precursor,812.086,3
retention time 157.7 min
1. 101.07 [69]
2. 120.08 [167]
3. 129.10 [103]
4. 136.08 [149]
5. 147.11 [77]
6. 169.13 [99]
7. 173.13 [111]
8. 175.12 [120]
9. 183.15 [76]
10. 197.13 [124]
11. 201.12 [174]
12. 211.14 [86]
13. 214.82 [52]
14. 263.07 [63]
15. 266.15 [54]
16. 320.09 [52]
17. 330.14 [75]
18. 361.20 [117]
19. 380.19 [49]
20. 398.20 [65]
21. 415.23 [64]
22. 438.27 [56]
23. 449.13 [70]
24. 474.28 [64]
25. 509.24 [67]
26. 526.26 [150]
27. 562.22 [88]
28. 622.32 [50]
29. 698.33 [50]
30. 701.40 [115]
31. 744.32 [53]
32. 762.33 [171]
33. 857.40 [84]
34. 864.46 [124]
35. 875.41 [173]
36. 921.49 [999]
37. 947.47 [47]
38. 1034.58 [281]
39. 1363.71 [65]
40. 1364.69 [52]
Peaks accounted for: 175.12 = y(1) +R, 361.20 = y(2) +W, 474.28 = y(3) +L, 701.40 = y(5) +NL, 864.46 = y(6) +Y, 921.49 = y(7) +G, 1034.58 = y(8) +I, 1363.71 = y(11) +SNQ, 201.12 = b(2) +SL, 762.33 = b(7), 875.41 = b(8) +I, 698.33 = b(7)-64, 744.32 = b(7)-18, 857.40 = b(8)-18, 173.13 = a(2), 169.13 = int. PV-28, 183.15 = int. IP-28, 197.13 = int. PV, 211.14 = int. IP, 263.07 = int. DM[Oxidation], 320.09 = int. DM[Oxidation]G, 330.14 = int. SNQ, 398.20 = int. PVSN, 449.13 = int. DM[Oxidation]GE, 526.26 = int. PVSNQ, 101.07 = immonium Q, 136.08 = immonium Y
Ranked matches:
* SLIDM[Oxidation]GEIPVSNQIGYNLLWR 0.99
Modified residues: oxidation on M5
Elemental formula: C109H172N28O33S
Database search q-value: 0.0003
Stretches of unproven order: S1-L2, I3-E7, P9-V10, S11-Q13, N17-L18

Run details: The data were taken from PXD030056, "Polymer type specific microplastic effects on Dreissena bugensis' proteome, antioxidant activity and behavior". Sample source (organism): Dreissena rostriformis bugensis. Experimental condition: material: digestive gland. Enzymatic digestion was performed using trypsin. The experiment used Q Exactive HF-X as its mass spectrometer.